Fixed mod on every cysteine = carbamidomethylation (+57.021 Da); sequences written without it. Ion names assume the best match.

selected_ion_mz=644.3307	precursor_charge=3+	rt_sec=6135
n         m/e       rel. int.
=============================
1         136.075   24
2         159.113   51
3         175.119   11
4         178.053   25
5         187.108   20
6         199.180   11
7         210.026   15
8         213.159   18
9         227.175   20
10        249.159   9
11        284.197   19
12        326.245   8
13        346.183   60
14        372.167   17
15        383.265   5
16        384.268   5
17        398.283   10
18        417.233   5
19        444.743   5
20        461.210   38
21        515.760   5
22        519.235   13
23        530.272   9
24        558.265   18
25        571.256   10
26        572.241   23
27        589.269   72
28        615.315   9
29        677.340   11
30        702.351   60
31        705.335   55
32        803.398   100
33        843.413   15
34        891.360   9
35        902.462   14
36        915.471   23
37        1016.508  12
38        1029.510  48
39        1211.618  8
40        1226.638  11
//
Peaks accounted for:
175.119 y1 +R
346.183 y3 +GN
461.210 y4 +D
589.269 y5 +Q
702.351 y6 +L
803.398 y7 +T
902.462 y8 +V
1016.508 y9 +N
1226.638 y11 +PI
187.108 b2 +SV
558.265 b5 +YAH
705.335 b6 +F
915.471 b8 +PI
1029.510 b9 +N
615.315 b11++ +VT
571.256 y5-H2O
572.241 y5-NH3
1211.618 b11-H2O
159.113 a2
530.272 a5
677.340 a6
372.167 int(YAH)
519.235 int(YAHF)
136.075 immonium Y
Sequence: SVYAHFPINVTLQDGNR (high, 99%)
Monoisotopic mass: 1929.9697 Da; Precursor error: +0.3 ppm; Cleavages seen: 11 of 16; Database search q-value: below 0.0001; From protein: Large ribosomal subunit protein uL6 (rpl-9, Q95Y90); Protein positions: 92-108; Species: Caenorhabditis elegans

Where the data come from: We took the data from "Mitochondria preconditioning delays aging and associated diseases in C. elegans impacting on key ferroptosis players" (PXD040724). Sample source (organism): Caenorhabditis elegans. Sample conditions: material: whole worms; extract: tryptic digest of worm lysate. Digestion was done with trypsin. Spectra were acquired on Q Exactive.